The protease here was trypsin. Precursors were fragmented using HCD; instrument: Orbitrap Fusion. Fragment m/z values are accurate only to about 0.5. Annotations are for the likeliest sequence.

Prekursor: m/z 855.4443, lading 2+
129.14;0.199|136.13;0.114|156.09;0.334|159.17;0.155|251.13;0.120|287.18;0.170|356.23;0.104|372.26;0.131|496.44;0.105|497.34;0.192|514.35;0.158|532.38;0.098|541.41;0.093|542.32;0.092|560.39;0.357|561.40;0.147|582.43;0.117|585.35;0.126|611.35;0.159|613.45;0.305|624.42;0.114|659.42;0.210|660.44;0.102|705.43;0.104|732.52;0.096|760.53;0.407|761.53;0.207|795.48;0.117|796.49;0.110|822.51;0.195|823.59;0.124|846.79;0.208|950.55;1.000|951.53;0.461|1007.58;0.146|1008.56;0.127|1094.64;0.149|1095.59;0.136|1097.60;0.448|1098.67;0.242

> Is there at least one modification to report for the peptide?
No, there is none to report.

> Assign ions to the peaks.
156.09: y1 | 287.18: y2 | 356.23: b3 | 496.44: b5-H2O | 497.34: y4 or b5-NH3 | 514.35: b5 | 585.35: a6 | 611.35: y6 | 613.45: b6 | 732.52: a7 | 760.53: b7 | 761.53: b7 isotope | 796.49: y8 | 846.79: parent-H2O 2+ | 950.55: y10 | 951.53: y10 isotope | 1097.60: y11 | 1098.67: y11 isotope

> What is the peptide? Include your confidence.
KLNSAVFPGGQGGPLMH
Confidence: 0.99
Lower-ranked matches: n/a

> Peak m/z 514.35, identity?
Ion: b5. m/z: 514.35. Corresponds to the first 5 residues (KLNSA), charge 1+.

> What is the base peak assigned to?
Identity of m/z 950.55: y10 - the last 10 residues (PGGQGGPLMH), charge 1+.

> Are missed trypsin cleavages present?
It contains 1, located after K1.

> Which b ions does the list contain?
b3, b5, b6 and b7.